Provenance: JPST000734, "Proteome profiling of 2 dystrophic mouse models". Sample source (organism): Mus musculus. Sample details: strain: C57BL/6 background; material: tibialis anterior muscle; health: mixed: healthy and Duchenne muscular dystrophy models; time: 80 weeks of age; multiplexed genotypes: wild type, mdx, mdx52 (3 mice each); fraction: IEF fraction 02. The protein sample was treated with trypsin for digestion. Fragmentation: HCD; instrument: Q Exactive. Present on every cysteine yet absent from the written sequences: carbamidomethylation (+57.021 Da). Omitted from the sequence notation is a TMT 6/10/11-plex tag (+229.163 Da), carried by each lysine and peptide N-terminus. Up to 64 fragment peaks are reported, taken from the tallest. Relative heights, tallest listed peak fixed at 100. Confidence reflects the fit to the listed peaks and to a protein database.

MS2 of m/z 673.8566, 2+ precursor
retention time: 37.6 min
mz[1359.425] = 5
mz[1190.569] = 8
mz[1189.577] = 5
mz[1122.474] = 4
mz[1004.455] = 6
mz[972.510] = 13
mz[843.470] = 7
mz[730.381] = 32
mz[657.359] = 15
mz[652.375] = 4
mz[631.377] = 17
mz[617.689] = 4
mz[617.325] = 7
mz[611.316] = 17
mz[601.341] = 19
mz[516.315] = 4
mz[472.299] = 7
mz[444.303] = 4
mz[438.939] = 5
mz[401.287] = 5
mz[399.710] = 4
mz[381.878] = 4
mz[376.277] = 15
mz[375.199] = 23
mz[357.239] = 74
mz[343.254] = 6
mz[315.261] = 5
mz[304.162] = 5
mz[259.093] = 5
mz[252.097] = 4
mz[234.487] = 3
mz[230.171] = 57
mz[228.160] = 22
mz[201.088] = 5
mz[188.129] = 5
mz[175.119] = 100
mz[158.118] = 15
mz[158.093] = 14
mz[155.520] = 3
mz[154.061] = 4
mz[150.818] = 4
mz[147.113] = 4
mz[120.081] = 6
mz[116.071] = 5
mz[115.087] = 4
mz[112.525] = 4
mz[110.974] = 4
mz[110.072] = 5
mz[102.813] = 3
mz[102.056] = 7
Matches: {"LEEELEAER": "50%", "LEEEIEAER": "50%"}
The I/L forms fit the peaks equally well.
Marked peaks (best match): [(175.119, "y1"), (230.171, "whole tag"), (730.381, "b4"), (375.199, "y3"), (601.341, "b3"), (158.093, "y1-NH3"), (972.510, "b6"), (843.470, "b5"), (617.325, "y5"), (102.056, "immonium E"), (472.299, "b2"), (343.254, "b1"), (1004.455, "y8"), (315.261, "a1"), (259.093, "EE internal"), (304.162, "y2"), (201.088, "EA internal"), (444.303, "a2")]